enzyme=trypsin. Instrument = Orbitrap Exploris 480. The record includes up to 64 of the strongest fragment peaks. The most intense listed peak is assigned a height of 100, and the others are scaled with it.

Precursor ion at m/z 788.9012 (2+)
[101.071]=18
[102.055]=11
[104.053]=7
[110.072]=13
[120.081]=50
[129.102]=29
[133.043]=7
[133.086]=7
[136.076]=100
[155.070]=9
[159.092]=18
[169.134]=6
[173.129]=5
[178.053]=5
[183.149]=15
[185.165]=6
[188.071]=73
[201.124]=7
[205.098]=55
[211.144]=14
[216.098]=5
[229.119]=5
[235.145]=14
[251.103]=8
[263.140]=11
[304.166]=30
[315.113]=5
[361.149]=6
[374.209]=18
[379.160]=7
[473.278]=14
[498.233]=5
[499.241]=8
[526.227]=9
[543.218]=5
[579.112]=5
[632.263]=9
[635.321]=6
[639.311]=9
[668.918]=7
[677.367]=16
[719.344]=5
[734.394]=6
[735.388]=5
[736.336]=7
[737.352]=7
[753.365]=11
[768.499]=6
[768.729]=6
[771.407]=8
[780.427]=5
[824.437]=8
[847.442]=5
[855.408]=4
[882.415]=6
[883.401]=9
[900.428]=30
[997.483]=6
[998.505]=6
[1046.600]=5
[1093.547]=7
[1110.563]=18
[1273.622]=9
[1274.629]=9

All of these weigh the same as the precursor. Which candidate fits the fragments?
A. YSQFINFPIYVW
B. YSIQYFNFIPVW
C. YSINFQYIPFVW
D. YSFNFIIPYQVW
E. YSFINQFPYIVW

A, that is, YSQFINFPIYVW.

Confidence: 0.99
Fragment assignments: {"101.071": "Q immonium", "120.081": "F immonium", "136.076": "Y immonium", "159.092": "W immonium", "183.149": "internal-PI-CO", "205.098": "y1+", "211.144": "internal-PI", "216.098": "internal-SQ", "235.145": "internal-YV-CO", "251.103": "b2+", "263.140": "internal-YV", "304.166": "y2+", "361.149": "b3-H2O+", "374.209": "internal-PIY", "379.160": "b3+", "473.278": "internal-PIYV", "498.233": "a4+", "526.227": "b4+", "639.311": "b5+", "677.367": "y5+", "736.336": "b6-NH3+", "753.365": "b6+", "824.437": "y6+", "882.415": "b7-H2O+", "883.401": "b7-NH3+", "900.428": "b7+", "997.483": "b8+", "1093.547": "b9-NH3+", "1110.563": "b9+", "1273.622": "b10+", "1274.629": "b10+ isotope"}